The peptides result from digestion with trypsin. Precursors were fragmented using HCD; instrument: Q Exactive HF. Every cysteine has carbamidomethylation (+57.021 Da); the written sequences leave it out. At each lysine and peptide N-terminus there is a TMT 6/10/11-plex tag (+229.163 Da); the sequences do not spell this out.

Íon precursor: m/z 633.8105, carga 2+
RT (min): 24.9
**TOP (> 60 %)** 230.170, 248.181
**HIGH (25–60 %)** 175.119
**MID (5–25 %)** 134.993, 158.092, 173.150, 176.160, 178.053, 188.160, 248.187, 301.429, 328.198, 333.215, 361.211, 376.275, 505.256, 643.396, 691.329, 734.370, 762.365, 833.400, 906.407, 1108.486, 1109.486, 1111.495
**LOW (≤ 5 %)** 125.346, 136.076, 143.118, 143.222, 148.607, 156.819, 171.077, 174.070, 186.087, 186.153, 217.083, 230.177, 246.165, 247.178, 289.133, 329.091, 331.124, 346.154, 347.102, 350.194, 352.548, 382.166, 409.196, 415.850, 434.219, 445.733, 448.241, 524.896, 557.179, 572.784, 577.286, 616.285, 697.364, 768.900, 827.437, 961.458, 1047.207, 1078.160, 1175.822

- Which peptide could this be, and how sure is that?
  MSENAAAGMR
Certainty: 0.99

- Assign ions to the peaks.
  * 158.092 = y1-NH3
* 175.119 = y1
* 230.170 = tag ion
* 289.133 = y2-NH3
* 331.124 = internal SEN
* 333.215 = a1
* 346.154 = y3-NH3
* 361.211 = b1
* 434.219 = y4
* 448.241 = b2
* 505.256 = y5
* 577.286 = b3
* 691.329 = b4
* 734.370 = a5
* 762.365 = b5
* 833.400 = b6
* 906.407 = y9
* 961.458 = b8